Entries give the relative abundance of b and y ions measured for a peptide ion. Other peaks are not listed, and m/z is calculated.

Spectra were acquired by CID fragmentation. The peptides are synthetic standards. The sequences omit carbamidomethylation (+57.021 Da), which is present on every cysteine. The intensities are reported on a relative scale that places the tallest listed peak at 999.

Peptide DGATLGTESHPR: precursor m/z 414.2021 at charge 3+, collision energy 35
<peaks>
peak 534.775 I=999 <y10++>
peak 205.119 I=298 <y3++>
peak 485.217 I=217 <b10++>
peak 173.056 I=138 <b2>
peak 175.119 I=82 <y1>
peak 272.172 I=74 <y2>
peak 533.744 I=58 <b11++>
peak 832.368 I=50 <b9>
peak 392.191 I=36 <y7++>
peak 563.286 I=32 <y11++>
peak 313.156 I=30 <y5++>
peak 515.246 I=21 <b6>
peak 499.257 I=20 <y9++>
peak 448.733 I=14 <y8++>
peak 345.140 I=12 <b4>
peak 244.093 I=9 <b3>
peak 458.225 I=7 <b5>
peak 625.305 I=4 <y5>
peak 726.353 I=4 <y6>
peak 616.294 I=1 <b7>
peak 997.506 I=1 <y9>
</peaks>

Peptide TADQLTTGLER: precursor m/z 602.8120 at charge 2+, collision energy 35
<peaks>
peak 676.362 I=999 <y6>
peak 789.446 I=427 <y7>
peak 575.315 I=386 <y5>
peak 474.267 I=320 <y4>
peak 529.262 I=305 <b5>
peak 1032.532 I=264 <y9>
peak 516.770 I=246 <y9++>
peak 917.505 I=126 <y8>
peak 304.162 I=114 <y2>
peak 416.178 I=103 <b4>
peak 630.309 I=95 <b6>
peak 288.119 I=87 <b3>
peak 288.161 I=87 <y5++>
peak 417.246 I=81 <y3>
peak 731.357 I=66 <b7>
peak 901.463 I=62 <b9>
peak 1030.505 I=43 <b10>
peak 459.256 I=32 <y8++>
peak 788.378 I=25 <b8>
peak 173.092 I=22 <b2>
peak 175.119 I=15 <y1>
peak 1103.569 I=4 <y10>
peak 395.227 I=2 <y7++>
peak 338.685 I=1 <y6++>
</peaks>

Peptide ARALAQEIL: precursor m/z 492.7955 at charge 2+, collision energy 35
<peaks>
peak 427.248 I=999 <b8++>
peak 483.304 I=667 <b5>
peak 740.405 I=233 <b7>
peak 370.706 I=112 <b7++>
peak 853.489 I=100 <b8>
peak 412.267 I=93 <b4>
peak 245.186 I=79 <y2>
peak 611.362 I=59 <b6>
peak 228.146 I=38 <b2>
peak 374.229 I=34 <y3>
peak 457.277 I=32 <y8++>
peak 757.445 I=21 <y7>
peak 242.156 I=21 <b5++>
peak 573.324 I=20 <y5>
peak 502.287 I=19 <y4>
peak 686.408 I=7 <y6>
peak 299.183 I=4 <b3>
</peaks>

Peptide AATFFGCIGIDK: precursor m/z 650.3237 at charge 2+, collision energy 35
<peaks>
peak 762.381 I=999 <y7>
peak 909.450 I=882 <y8>
peak 579.287 I=679 <y10++>
peak 432.245 I=282 <y4>
peak 538.266 I=230 <b5>
peak 1056.518 I=210 <y9>
peak 1038.508 I=185 <b10>
peak 262.140 I=159 <y2>
peak 705.360 I=143 <y6>
peak 868.402 I=116 <b8>
peak 545.329 I=101 <y5>
peak 375.224 I=99 <y3>
peak 528.763 I=85 <y9++>
peak 925.424 I=85 <b9>
peak 244.129 I=78 <b3>
peak 1153.535 I=73 <b11>
peak 595.287 I=62 <b6>
peak 1157.566 I=60 <y10>
peak 391.198 I=59 <b4>
peak 455.229 I=45 <y8++>
peak 755.318 I=39 <b7>
peak 614.805 I=37 <y11++>
peak 353.184 I=4 <y6++>
peak 381.694 I=4 <y7++>
peak 1228.603 I=1 <y11>
</peaks>

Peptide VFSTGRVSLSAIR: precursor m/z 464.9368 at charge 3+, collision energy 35
<peaks>
peak 573.833 I=999 <y11++>
peak 247.144 I=131 <b2>
peak 647.367 I=77 <y12++>
peak 530.317 I=54 <y10++>
peak 479.793 I=50 <y9++>
peak 446.272 I=32 <y4>
peak 648.346 I=14 <b6>
peak 334.176 I=13 <b3>
peak 417.727 I=13 <b8++>
peak 553.304 I=11 <b11++>
peak 435.224 I=10 <b4>
peak 451.283 I=9 <y8++>
peak 359.240 I=9 <y3>
peak 559.356 I=8 <y5>
peak 646.388 I=7 <y6>
peak 288.203 I=6 <y2>
peak 374.211 I=5 <b7++>
peak 474.269 I=5 <b9++>
peak 373.232 I=5 <y7++>
peak 517.785 I=5 <b10++>
peak 323.698 I=3 <y6++>
peak 223.640 I=3 <y4++>
peak 280.182 I=3 <y5++>
peak 747.415 I=3 <b7>
peak 324.677 I=2 <b6++>
peak 175.119 I=2 <y1>
peak 834.447 I=1 <b8>
peak 745.457 I=1 <y7>
peak 947.531 I=1 <b9>
peak 180.124 I=1 <y3++>
peak 492.245 I=1 <b5>
peak 1059.627 I=1 <y10>
</peaks>

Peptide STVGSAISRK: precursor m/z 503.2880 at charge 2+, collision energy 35
<peaks>
peak 409.248 I=999 <y8++>
peak 718.421 I=877 <y7>
peak 574.367 I=335 <y5>
peak 661.399 I=312 <y6>
peak 359.714 I=248 <y7++>
peak 390.246 I=246 <y3>
peak 817.489 I=221 <y8>
peak 459.772 I=202 <y9++>
peak 859.463 I=121 <b9>
peak 616.330 I=98 <b7>
peak 189.087 I=89 <b2>
peak 345.177 I=67 <b4>
peak 432.209 I=65 <b5>
peak 430.235 I=63 <b9++>
peak 331.203 I=60 <y6++>
peak 303.214 I=52 <y2>
peak 288.155 I=33 <b3>
peak 147.113 I=31 <y1>
peak 703.362 I=20 <b8>
peak 503.246 I=10 <b6>
peak 503.330 I=10 <y4>
peak 918.537 I=3 <y9>
</peaks>

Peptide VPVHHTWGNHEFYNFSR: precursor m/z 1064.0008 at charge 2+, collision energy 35
<peaks>
peak 916.406 I=999 <y14++>
peak 1557.687 I=470 <y12>
peak 1456.639 I=343 <y11>
peak 1270.560 I=330 <y10>
peak 1694.746 I=294 <y13>
peak 847.877 I=257 <y13++>
peak 833.394 I=220 <y6>
peak 965.940 I=150 <y15++>
peak 1099.496 I=121 <y8>
peak 1294.608 I=114 <b11>
peak 962.437 I=110 <y7>
peak 570.315 I=102 <b5>
peak 686.326 I=81 <y5>
peak 1028.506 I=80 <b9>
peak 1213.538 I=75 <y9>
peak 433.256 I=69 <b4>
peak 857.442 I=68 <b7>
peak 1441.676 I=60 <b12>
peak 1165.565 I=58 <b10>
peak 1604.739 I=51 <b13>
peak 523.262 I=51 <y4>
peak 671.362 I=50 <b6>
peak 1831.805 I=34 <y14>
peak 779.347 I=33 <y12++>
peak 914.463 I=24 <b8>
peak 1718.782 I=24 <b14>
peak 1930.873 I=23 <y15>
peak 409.219 I=18 <y3>
peak 1865.851 I=17 <b15>
peak 728.823 I=16 <y11++>
peak 976.945 I=15 <b16++>
peak 1952.883 I=15 <b16>
peak 933.429 I=14 <b15++>
peak 859.895 I=10 <b14++>
peak 635.784 I=10 <y10++>
peak 647.807 I=5 <b11++>
peak 721.342 I=5 <b12++>
peak 802.873 I=3 <b13++>
peak 550.251 I=2 <y8++>
peak 583.286 I=1 <b10++>
peak 607.273 I=1 <y9++>
peak 457.735 I=1 <b8++>
peak 514.757 I=1 <b9++>
</peaks>

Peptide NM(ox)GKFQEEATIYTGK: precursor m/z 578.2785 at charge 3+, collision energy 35
<peaks>
peak 736.375 I=999 <y13++>
peak 682.377 I=334 <y6>
peak 753.414 I=264 <y7>
peak 468.245 I=245 <y4>
peak 526.229 I=142 <b9++>
peak 570.283 I=132 <y10++>
peak 262.086 I=121 <b2>
peak 882.457 I=107 <y8>
peak 490.711 I=96 <b8++>
peak 722.329 I=72 <b6>
peak 305.182 I=57 <y3>
peak 426.189 I=54 <b7++>
peak 1011.499 I=54 <y9>
peak 633.295 I=35 <b11++>
peak 506.253 I=34 <y9++>
peak 441.732 I=33 <y8++>
peak 707.864 I=33 <y12++>
peak 341.692 I=32 <y6++>
peak 809.893 I=31 <y14++>
peak 851.372 I=30 <b7>
peak 447.202 I=29 <b4>
peak 361.668 I=28 <b6++>
peak 793.861 I=26 <b14++>
peak 377.211 I=26 <y7++>
peak 980.414 I=23 <b8>
peak 204.134 I=21 <y2>
peak 714.827 I=18 <b12++>
peak 643.817 I=18 <y11++>
peak 581.329 I=15 <y5>
peak 594.270 I=11 <b5>
peak 319.107 I=11 <b3>
peak 1051.451 I=11 <b9>
peak 291.168 I=10 <y5++>
peak 1286.626 I=6 <y11>
peak 1152.499 I=4 <b10>
peak 1139.558 I=3 <y10>
peak 1265.583 I=2 <b11>
</peaks>

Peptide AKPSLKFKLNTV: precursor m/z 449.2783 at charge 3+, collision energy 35
<peaks>
peak 573.848 I=999 <y10++>
peak 574.356 I=518 <y5>
peak 200.139 I=77 <b2>
peak 721.424 I=44 <y6>
peak 614.874 I=41 <b11++>
peak 425.263 I=31 <y7++>
peak 625.403 I=15 <b6>
peak 361.216 I=14 <y6++>
peak 497.308 I=13 <b5>
peak 507.329 I=13 <b9++>
peak 525.321 I=11 <y9++>
peak 384.224 I=10 <b4>
peak 386.739 I=10 <b7++>
peak 637.895 I=10 <y11++>
peak 219.134 I=8 <y2>
peak 313.205 I=6 <b6++>
peak 481.805 I=6 <y8++>
peak 849.519 I=6 <y7>
peak 297.192 I=4 <b3>
peak 333.177 I=3 <y3>
peak 249.158 I=3 <b5++>
peak 962.603 I=2 <y8>
peak 1049.635 I=1 <y9>
peak 1013.651 I=1 <b9>
peak 450.787 I=1 <b8++>
peak 900.567 I=1 <b8>
peak 192.616 I=1 <b4++>
peak 149.100 I=1 <b3++>
</peaks>

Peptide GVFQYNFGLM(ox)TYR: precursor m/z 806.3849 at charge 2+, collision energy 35
<peaks>
peak 756.371 I=999 <y6>
peak 728.340 I=957 <y11++>
peak 1017.482 I=762 <y8>
peak 1180.546 I=671 <y9>
peak 903.439 I=630 <y7>
peak 586.265 I=434 <y4>
peak 439.230 I=307 <y3>
peak 856.399 I=244 <b7>
peak 654.806 I=243 <y10++>
peak 1173.540 I=232 <b10>
peak 595.287 I=220 <b5>
peak 1026.504 I=179 <b9>
peak 699.349 I=176 <y5>
peak 709.330 I=166 <b6>
peak 1308.604 I=128 <y10>
peak 1437.651 I=107 <b12>
peak 338.182 I=95 <y2>
peak 1274.587 I=75 <b11>
peak 432.224 I=60 <b4>
peak 913.420 I=51 <b8>
peak 777.874 I=48 <y12++>
peak 304.166 I=33 <b3>
peak 1455.673 I=24 <y11>
peak 590.776 I=15 <y9++>
peak 509.245 I=6 <y8++>
</peaks>

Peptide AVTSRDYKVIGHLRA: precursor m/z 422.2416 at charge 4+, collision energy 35
<peaks>
peak 505.951 I=999 <y13+++>
peak 352.882 I=587 <y9+++>
peak 538.974 I=140 <y14+++>
peak 630.321 I=130 <b6>
peak 383.240 I=84 <y7++>
peak 532.970 I=55 <b14+++>
peak 472.269 I=49 <y12+++>
peak 528.819 I=35 <y9++>
peak 359.193 I=34 <b4>
peak 359.240 I=34 <y3>
peak 553.320 I=34 <y5>
peak 480.937 I=26 <b13+++>
peak 171.113 I=26 <b2>
peak 333.706 I=23 <y6++>
peak 443.242 I=21 <b12+++>
peak 443.258 I=21 <y11+++>
peak 496.299 I=19 <y4>
peak 666.405 I=19 <y6>
peak 391.224 I=14 <y10+++>
peak 248.653 I=13 <y4++>
peak 185.112 I=13 <y5+++>
peak 447.288 I=12 <y8++>
peak 515.294 I=12 <b5>
peak 397.196 I=12 <b7++>
peak 510.777 I=10 <b9++>
peak 277.164 I=8 <y5++>
peak 307.831 I=6 <b8+++>
peak 765.473 I=5 <y7>
peak 461.243 I=5 <b8++>
peak 298.527 I=5 <y8+++>
peak 567.319 I=4 <b10++>
peak 255.829 I=4 <y7+++>
peak 586.333 I=4 <y10++>
peak 246.156 I=3 <y2>
peak 315.664 I=3 <b6++>
peak 272.160 I=2 <b3>
peak 664.359 I=2 <b12++>
peak 664.383 I=2 <y11++>
peak 758.423 I=2 <y13++>
peak 258.150 I=2 <b5++>
peak 793.384 I=1 <b7>
peak 166.105 I=1 <y4+++>
peak 1020.547 I=1 <b9>
peak 921.479 I=1 <b8>
peak 180.124 I=1 <y3++>
peak 720.902 I=1 <b13++>
</peaks>

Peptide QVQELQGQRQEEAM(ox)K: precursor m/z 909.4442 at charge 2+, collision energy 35
<peaks>
peak 1092.510 I=999 <y9>
peak 1453.703 I=777 <b12>
peak 1324.660 I=762 <b11>
peak 836.391 I=747 <b14++>
peak 795.881 I=599 <y13++>
peak 1524.740 I=492 <b13>
peak 1220.569 I=441 <y10>
peak 365.185 I=409 <y3>
peak 494.228 I=369 <y4>
peak 1333.653 I=360 <y11>
peak 667.330 I=345 <y11++>
peak 762.874 I=316 <b13++>
peak 845.415 I=307 <y14++>
peak 1067.559 I=280 <b9>
peak 1195.618 I=184 <b10>
peak 727.355 I=183 <b12++>
peak 1590.754 I=177 <y13>
peak 1462.695 I=175 <y12>
peak 485.235 I=151 <b4>
peak 726.378 I=146 <b6>
peak 1035.489 I=142 <y8>
peak 598.313 I=134 <b10++>
peak 598.320 I=134 <b5>
peak 731.851 I=132 <y12++>
peak 751.329 I=127 <y6>
peak 294.148 I=110 <y2>
peak 623.271 I=103 <y5>
peak 356.193 I=70 <b3>
peak 610.788 I=53 <y10++>
peak 662.834 I=46 <b11++>
peak 783.400 I=43 <b7>
peak 1671.776 I=42 <b14>
peak 546.759 I=30 <y9++>
peak 1689.823 I=16 <y14>
peak 911.458 I=15 <b8>
peak 534.283 I=8 <b9++>
peak 907.430 I=6 <y7>
peak 518.248 I=5 <y8++>
peak 454.219 I=3 <y7++>
</peaks>